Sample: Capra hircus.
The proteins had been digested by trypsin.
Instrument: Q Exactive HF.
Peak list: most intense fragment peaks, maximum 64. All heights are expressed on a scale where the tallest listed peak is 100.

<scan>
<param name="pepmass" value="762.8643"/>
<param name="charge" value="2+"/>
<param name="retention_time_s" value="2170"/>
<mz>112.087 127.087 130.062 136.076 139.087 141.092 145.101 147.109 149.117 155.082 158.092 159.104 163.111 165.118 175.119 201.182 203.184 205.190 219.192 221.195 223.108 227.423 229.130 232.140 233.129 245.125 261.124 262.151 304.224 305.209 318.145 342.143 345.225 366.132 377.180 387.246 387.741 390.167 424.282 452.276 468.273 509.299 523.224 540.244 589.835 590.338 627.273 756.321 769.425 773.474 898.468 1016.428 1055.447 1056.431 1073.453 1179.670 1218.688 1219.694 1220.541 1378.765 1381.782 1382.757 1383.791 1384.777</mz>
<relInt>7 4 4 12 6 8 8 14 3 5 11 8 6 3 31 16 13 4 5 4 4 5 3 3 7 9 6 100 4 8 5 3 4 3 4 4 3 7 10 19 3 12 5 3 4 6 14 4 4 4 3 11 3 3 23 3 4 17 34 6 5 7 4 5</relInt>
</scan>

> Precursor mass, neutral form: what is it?
The calculation (m/z − 1.00728) × 2 returns 1523.714 Da.

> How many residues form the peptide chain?
10 residues.

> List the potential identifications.
- (+304.21)-FGPYESYDSR, 99%

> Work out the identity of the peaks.
112.087 (imm(R-NH3)); 127.087 (int(GP-CO)); 136.076 (imm(Y)); 155.082 (int(GP)); 158.092 (y1-NH3); 175.119 (y1); 233.129 (int(PY-CO)); 245.125 (y2-NH3); 261.124 (int(PY)); 262.151 (y2); 318.145 (int(GPY)); 366.132 (int(SYD)); 377.180 (y3); 390.167 (int(PYE)); 424.282 (a1); 452.276 (b1); 509.299 (b2); 523.224 (y4-NH3); 540.244 (y4); 627.273 (y5); 756.321 (y6); 769.425 (b4); 898.468 (b5); 1016.428 (y8); 1055.447 (y9-H2O); 1056.431 (y9-NH3); 1073.453 (y9)

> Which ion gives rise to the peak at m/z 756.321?
m/z 756.321: y6, the last 6 residues (ESYDSR), charge 1+.